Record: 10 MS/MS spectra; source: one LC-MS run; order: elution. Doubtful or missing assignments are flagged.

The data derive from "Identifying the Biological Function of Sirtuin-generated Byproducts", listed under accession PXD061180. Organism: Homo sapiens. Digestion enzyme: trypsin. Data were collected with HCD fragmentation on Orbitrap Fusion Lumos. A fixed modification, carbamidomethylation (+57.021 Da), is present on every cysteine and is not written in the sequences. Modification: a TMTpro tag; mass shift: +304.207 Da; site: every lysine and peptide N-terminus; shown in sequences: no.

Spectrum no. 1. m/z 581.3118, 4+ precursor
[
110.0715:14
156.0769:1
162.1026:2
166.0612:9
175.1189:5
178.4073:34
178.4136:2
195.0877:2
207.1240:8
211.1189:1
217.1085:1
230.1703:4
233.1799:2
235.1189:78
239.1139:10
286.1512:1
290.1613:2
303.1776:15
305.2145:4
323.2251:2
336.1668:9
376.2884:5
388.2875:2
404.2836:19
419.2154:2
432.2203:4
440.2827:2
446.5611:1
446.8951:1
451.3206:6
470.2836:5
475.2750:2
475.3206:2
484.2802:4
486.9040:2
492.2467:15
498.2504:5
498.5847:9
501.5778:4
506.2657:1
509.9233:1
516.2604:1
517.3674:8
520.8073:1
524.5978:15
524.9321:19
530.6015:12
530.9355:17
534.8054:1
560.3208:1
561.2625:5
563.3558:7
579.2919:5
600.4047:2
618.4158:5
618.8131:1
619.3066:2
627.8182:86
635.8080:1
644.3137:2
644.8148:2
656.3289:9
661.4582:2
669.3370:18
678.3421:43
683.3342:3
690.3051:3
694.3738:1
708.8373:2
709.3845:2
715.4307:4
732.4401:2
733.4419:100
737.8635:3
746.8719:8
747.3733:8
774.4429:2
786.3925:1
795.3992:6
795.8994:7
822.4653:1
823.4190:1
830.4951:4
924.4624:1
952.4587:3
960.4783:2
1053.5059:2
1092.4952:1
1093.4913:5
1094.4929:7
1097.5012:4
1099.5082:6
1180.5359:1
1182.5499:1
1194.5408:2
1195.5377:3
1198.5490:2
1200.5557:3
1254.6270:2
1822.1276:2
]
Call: no reliable match

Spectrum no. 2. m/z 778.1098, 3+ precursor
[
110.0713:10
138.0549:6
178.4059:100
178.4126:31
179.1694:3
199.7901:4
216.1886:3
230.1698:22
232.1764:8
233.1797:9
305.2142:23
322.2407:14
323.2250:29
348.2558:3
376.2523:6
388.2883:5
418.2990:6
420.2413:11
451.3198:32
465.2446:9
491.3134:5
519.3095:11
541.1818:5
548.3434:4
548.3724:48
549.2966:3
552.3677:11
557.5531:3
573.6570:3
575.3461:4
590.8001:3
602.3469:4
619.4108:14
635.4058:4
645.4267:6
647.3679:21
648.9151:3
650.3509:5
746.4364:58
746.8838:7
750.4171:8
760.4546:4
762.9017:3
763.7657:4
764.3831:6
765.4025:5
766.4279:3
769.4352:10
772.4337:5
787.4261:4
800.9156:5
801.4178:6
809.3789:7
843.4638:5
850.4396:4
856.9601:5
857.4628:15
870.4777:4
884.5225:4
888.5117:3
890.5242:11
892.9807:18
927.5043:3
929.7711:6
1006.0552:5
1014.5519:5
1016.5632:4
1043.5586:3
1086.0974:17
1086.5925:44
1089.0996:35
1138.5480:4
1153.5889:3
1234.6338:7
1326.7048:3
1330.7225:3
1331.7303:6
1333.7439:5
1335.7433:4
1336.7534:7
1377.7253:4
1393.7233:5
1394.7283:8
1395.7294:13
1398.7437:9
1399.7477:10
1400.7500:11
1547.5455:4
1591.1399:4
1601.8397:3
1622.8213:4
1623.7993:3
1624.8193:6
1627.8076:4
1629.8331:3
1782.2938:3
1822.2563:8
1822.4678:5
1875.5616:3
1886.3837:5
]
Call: no reliable match

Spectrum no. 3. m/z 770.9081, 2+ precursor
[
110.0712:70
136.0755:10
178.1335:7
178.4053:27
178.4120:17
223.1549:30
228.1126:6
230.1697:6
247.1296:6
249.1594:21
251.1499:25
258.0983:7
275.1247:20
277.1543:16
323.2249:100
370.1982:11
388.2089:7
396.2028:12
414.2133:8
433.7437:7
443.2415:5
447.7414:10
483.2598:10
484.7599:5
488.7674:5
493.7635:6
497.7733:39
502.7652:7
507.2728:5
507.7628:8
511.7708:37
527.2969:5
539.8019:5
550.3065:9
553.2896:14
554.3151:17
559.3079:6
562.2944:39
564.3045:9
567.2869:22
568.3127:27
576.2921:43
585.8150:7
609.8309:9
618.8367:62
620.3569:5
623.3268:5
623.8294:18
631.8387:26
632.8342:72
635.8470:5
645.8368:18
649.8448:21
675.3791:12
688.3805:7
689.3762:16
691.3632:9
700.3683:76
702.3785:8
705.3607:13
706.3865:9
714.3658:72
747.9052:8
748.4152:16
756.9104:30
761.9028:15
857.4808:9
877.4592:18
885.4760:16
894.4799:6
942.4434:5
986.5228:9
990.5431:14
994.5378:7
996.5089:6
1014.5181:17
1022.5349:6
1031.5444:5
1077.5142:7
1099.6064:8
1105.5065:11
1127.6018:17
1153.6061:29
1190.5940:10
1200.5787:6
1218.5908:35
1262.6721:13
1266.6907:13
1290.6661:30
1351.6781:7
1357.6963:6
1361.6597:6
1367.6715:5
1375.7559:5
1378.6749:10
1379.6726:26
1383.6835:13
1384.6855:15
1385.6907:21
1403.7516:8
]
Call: not identified

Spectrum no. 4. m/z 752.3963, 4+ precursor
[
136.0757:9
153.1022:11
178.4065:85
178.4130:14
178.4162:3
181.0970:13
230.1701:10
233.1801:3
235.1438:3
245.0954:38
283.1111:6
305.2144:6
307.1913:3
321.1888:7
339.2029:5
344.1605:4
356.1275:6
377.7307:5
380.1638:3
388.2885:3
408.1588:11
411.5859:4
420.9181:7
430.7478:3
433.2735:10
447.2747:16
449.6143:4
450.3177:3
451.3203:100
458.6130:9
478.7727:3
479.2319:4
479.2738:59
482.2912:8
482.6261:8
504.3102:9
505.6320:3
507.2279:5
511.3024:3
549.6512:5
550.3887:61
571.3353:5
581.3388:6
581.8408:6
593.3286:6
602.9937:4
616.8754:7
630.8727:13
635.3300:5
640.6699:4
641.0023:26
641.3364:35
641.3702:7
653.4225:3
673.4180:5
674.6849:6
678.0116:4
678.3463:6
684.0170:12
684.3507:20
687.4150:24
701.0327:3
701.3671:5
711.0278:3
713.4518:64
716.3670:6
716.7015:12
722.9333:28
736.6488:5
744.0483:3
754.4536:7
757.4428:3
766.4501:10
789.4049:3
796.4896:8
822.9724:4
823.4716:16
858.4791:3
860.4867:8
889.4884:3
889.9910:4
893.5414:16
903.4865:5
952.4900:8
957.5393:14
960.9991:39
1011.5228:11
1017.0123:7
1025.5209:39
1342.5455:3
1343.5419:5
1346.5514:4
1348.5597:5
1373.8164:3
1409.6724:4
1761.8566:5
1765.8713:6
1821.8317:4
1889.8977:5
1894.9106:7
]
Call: unassigned

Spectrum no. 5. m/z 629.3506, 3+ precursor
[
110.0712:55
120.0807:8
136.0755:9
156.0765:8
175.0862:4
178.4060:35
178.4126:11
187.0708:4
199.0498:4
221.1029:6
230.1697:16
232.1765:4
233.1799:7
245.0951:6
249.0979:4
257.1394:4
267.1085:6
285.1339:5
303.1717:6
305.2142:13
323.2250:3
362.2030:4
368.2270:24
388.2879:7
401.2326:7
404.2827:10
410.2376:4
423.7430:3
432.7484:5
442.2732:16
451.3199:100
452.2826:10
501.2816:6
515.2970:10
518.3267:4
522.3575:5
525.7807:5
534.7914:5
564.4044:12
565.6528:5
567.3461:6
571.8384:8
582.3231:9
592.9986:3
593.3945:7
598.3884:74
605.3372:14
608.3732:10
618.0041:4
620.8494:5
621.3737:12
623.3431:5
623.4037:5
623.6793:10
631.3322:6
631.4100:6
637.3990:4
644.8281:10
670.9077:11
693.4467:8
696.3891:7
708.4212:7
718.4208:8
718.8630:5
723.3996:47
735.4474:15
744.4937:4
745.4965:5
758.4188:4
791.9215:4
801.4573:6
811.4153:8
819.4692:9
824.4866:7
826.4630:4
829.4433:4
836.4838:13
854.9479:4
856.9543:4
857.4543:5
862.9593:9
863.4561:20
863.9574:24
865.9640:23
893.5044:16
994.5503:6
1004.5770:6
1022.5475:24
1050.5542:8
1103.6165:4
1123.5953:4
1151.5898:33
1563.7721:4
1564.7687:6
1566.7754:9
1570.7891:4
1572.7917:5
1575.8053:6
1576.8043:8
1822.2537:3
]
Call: unassigned

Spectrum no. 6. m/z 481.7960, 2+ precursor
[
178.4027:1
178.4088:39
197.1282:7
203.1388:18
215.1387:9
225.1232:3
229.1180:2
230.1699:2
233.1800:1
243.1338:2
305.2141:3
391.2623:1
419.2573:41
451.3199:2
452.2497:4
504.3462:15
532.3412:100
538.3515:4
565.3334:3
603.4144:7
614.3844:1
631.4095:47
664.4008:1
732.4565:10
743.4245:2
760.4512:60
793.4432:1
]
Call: no peptide assigned

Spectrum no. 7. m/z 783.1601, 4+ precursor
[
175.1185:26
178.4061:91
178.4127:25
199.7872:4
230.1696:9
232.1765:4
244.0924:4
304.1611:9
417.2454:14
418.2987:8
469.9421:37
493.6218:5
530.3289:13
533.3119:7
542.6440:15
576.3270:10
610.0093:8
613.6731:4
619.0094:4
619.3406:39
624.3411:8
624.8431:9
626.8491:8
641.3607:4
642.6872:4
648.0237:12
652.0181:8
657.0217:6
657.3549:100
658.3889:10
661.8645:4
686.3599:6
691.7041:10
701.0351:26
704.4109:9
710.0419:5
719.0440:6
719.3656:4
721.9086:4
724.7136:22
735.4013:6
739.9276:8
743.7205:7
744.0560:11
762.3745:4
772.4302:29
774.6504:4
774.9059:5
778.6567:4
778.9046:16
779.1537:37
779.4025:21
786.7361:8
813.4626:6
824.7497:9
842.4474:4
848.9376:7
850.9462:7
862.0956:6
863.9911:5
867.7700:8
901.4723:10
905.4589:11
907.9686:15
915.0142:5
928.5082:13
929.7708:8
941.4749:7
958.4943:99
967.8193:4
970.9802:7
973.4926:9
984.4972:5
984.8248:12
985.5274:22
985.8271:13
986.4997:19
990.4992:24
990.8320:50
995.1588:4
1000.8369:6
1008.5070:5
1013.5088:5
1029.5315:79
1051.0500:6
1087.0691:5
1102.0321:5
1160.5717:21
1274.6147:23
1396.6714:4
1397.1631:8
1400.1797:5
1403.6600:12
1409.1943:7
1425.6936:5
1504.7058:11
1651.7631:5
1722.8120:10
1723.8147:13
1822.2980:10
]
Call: not identified

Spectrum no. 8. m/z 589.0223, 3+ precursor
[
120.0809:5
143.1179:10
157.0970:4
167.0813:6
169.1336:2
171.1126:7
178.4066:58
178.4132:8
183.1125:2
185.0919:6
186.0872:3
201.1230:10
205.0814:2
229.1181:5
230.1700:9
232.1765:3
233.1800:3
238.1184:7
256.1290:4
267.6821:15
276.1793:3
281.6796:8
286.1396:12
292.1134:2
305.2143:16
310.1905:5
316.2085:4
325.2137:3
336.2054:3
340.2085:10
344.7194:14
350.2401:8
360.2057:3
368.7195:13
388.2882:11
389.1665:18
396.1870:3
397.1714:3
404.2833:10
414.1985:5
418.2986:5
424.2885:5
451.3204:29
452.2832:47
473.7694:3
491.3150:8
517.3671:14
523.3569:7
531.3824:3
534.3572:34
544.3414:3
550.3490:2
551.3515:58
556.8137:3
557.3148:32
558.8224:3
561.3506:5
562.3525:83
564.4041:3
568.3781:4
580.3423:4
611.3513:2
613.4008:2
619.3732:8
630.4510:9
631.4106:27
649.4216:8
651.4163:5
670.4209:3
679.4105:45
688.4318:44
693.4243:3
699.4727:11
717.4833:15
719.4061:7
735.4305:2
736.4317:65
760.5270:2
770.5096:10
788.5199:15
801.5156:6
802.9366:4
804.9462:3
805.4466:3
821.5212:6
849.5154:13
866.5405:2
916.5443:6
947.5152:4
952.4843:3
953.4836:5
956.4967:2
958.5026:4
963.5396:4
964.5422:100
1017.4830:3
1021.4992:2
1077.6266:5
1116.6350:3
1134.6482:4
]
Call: unidentified

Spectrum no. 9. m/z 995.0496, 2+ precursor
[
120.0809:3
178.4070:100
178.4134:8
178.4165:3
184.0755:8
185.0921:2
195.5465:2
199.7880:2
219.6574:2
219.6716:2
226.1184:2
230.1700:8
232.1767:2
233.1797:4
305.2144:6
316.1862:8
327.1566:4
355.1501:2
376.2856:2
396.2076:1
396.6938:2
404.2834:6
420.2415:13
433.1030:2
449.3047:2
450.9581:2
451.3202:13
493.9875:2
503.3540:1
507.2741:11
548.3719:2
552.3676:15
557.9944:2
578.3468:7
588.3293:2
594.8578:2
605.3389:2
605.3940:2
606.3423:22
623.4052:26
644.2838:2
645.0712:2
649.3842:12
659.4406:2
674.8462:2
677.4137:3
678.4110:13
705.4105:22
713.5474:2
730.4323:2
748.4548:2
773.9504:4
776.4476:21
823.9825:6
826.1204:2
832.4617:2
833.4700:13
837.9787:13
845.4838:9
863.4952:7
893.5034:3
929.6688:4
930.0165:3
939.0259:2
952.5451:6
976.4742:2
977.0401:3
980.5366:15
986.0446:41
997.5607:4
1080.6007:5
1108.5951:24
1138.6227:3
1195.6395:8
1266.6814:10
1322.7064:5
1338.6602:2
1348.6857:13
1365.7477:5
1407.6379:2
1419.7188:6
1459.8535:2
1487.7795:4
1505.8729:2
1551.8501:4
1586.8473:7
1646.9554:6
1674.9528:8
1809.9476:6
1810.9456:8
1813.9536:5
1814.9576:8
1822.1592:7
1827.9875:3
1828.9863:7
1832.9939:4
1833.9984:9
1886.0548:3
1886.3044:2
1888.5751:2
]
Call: unassigned

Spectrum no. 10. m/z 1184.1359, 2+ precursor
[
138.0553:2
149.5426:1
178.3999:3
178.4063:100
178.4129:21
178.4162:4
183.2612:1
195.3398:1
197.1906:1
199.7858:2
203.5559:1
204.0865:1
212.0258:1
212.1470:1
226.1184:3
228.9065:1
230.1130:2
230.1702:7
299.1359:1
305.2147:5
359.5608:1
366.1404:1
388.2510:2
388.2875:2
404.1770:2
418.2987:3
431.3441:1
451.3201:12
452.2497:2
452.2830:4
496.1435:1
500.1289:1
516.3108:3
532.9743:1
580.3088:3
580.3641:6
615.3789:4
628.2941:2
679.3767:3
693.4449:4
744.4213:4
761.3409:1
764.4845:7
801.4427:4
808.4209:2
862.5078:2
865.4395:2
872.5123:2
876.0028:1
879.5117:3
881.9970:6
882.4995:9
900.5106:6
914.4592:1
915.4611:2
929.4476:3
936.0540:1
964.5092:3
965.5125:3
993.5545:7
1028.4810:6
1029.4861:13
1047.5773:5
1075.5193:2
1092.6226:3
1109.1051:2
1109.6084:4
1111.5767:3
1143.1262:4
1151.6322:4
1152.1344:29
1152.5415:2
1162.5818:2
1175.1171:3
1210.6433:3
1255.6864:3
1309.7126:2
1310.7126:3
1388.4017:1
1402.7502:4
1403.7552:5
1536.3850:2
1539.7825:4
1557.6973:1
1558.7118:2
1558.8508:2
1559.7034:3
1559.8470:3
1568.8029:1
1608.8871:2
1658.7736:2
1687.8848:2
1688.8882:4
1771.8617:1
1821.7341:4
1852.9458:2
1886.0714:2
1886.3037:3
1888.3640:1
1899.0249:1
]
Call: no reliable match